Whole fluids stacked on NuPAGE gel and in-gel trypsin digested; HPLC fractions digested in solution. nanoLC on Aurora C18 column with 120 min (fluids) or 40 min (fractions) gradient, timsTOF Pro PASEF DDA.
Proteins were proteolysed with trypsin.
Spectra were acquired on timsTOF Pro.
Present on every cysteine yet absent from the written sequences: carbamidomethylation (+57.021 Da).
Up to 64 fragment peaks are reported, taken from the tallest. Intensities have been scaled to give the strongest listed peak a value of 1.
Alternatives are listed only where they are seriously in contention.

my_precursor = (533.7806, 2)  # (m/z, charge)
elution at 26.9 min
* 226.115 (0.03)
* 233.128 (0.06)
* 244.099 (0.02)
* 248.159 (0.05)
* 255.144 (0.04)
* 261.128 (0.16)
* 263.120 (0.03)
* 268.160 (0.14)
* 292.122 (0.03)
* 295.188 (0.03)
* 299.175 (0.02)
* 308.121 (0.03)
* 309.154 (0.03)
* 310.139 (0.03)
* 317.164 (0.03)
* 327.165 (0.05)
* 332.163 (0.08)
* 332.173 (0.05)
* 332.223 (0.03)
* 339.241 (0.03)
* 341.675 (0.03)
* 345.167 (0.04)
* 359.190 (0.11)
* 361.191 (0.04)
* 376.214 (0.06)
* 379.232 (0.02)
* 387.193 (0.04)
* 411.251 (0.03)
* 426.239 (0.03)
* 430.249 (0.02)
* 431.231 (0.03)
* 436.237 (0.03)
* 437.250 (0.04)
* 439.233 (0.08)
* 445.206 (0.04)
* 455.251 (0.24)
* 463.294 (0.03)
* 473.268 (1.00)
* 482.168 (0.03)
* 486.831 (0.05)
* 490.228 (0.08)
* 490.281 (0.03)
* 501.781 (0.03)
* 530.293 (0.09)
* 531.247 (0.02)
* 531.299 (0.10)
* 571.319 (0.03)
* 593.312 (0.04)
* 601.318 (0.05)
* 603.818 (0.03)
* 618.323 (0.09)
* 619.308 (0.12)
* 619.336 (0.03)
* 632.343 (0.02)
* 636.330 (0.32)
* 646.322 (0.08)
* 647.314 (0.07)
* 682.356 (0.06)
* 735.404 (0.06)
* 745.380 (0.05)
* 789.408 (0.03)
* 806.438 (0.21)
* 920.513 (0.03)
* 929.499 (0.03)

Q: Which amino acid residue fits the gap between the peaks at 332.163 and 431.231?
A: The difference is 99.068, which corresponds to valine (V), residue mass 99.068.

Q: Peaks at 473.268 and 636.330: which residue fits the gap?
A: The difference is 163.062, which corresponds to tyrosine (Y), residue mass 163.063.

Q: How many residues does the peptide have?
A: Residue count: 9.

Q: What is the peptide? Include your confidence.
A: M(ox)LAVYPQTK
Confidence: 0.99

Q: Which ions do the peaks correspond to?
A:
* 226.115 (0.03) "none"
* 233.128 (0.06) "a2+"
* 244.099 (0.02) "none"
* 248.159 (0.05) "y2+"
* 255.144 (0.04) "none"
* 261.128 (0.16) "b2+"
* 263.120 (0.03) "none"
* 268.160 (0.14) "none"
* 292.122 (0.03) "none"
* 295.188 (0.03) "none"
* 299.175 (0.02) "none"
* 308.121 (0.03) "none"
* 309.154 (0.03) "int(PQT-H2O)"
* 310.139 (0.03) "none"
* 317.164 (0.03) "none"
* 327.165 (0.05) "int(PQT)"
* 332.163 (0.08) "b3+"
* 332.173 (0.05) "none"
* 332.223 (0.03) "none"
* 339.241 (0.03) "none"
* 341.675 (0.03) "none"
* 345.167 (0.04) "none"
* 359.190 (0.11) "y3-NH3+"
* 361.191 (0.04) "none"
* 376.214 (0.06) "y3+"
* 379.232 (0.02) "none"
* 387.193 (0.04) "none"
* 411.251 (0.03) "none"
* 426.239 (0.03) "none"
* 430.249 (0.02) "none"
* 431.231 (0.03) "b4+"
* 436.237 (0.03) "none"
* 437.250 (0.04) "none"
* 439.233 (0.08) "none"
* 445.206 (0.04) "none"
* 455.251 (0.24) "none"
* 463.294 (0.03) "none"
* 473.268 (1.00) "y4+"
* 482.168 (0.03) "none"
* 486.831 (0.05) "none"
* 490.228 (0.08) "int(YPQT)"
* 490.281 (0.03) "none"
* 501.781 (0.03) "precursor-CH4SO++"
* 530.293 (0.09) "b5-CH4SO+"
* 531.247 (0.02) "none"
* 531.299 (0.10) "none"
* 571.319 (0.03) "none"
* 593.312 (0.04) "none"
* 601.318 (0.05) "none"
* 603.818 (0.03) "none"
* 618.323 (0.09) "y5-H2O+"
* 619.308 (0.12) "y5-NH3+"
* 619.336 (0.03) "none"
* 632.343 (0.02) "none"
* 636.330 (0.32) "y5+"
* 646.322 (0.08) "none"
* 647.314 (0.07) "none"
* 682.356 (0.06) "none"
* 735.404 (0.06) "y6+"
* 745.380 (0.05) "none"
* 789.408 (0.03) "y7-NH3+"
* 806.438 (0.21) "y7+"
* 920.513 (0.03) "none"
* 929.499 (0.03) "none"

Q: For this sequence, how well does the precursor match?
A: Taking 533.7837 as the calculated m/z, the error equals -5.8 ppm.

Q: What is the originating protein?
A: Globin domain-containing protein (LOC109084014, A0A8C1V1H7, Cyprinus carpio), residues 33 to 41; it is shared, with other genes numbering 4.

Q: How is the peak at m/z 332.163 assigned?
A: Ion b3+ is the peak at m/z 332.163: the first 3 residues (MLA), charge 1+.

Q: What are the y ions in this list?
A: y2, y3, y4, y5, y6 and y7.